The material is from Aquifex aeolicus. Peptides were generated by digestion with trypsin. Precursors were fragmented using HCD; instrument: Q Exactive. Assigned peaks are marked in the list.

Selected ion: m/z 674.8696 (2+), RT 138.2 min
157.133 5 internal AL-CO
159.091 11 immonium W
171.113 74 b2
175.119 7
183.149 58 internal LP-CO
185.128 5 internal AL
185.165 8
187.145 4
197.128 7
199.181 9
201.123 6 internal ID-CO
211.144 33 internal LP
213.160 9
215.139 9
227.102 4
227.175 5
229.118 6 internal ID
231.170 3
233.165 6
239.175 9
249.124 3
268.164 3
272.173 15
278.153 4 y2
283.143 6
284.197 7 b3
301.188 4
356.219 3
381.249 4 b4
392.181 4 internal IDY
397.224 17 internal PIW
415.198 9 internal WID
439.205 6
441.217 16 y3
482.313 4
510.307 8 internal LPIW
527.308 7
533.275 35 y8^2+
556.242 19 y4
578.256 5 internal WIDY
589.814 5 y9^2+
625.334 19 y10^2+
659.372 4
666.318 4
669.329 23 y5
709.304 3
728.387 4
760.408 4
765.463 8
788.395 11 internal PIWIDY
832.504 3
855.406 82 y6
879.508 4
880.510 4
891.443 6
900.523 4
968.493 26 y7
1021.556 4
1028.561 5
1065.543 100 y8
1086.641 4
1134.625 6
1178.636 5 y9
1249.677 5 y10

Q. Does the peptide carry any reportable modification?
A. None.

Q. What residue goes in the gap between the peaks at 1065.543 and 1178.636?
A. The two peaks differ by 113.093; this matches leucine or isoleucine (L/I), residue mass 113.084.

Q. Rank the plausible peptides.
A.
1) VALPIWIDYMK, almost certain, 99%

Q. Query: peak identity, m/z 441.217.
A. That's y3 at m/z 441.217, in other words the last 3 residues (YMK), charge 1+.

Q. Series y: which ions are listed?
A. y2, y3, y4, y5, y6, y7, y8, y9 and y10.

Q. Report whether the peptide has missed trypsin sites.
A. No missed cleavages.

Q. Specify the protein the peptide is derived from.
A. Penicillin-binding protein 1A (mrcA, O66874), residues 655 to 665.